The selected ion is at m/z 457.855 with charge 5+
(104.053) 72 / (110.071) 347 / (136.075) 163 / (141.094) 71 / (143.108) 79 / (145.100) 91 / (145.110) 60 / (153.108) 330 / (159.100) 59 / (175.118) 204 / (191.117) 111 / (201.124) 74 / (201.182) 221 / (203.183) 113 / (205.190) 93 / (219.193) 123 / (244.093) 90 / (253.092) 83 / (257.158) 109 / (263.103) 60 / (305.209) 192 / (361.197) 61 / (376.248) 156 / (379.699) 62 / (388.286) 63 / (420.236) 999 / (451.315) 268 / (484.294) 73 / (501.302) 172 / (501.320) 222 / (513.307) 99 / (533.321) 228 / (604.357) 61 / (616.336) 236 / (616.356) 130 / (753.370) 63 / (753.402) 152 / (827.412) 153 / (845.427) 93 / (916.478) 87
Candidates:
#1 (+304.21)-DLAAFDK(+304.21)YHDQVVR (99%)
Formula: C89[13C]14H161N27[15N]2O29
Cleavages seen: 8 of 13
Residues the ladder does not order: A4-K7, Q11-V13
Interpreted peaks:
  110.07 Imm-H
  136.08 Imm-Y
  175.12 y1
  244.09 int DQ
  253.09 int HD
  257.16 y2-17
  263.10 int FD
  305.21 intact tag
  420.24 b1
  484.29 y4-17
  501.32 y4
  533.32 b2
  604.36 b3
  616.34 y5
  753.40 y6
  916.48 y7

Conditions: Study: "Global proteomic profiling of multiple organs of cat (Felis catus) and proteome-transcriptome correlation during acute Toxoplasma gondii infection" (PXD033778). The origin of the sample is Felis catus. Conditions of this sample: time: 7 days post-infection. Digested with trypsin. Instrument for these spectra: TripleTOF 5600.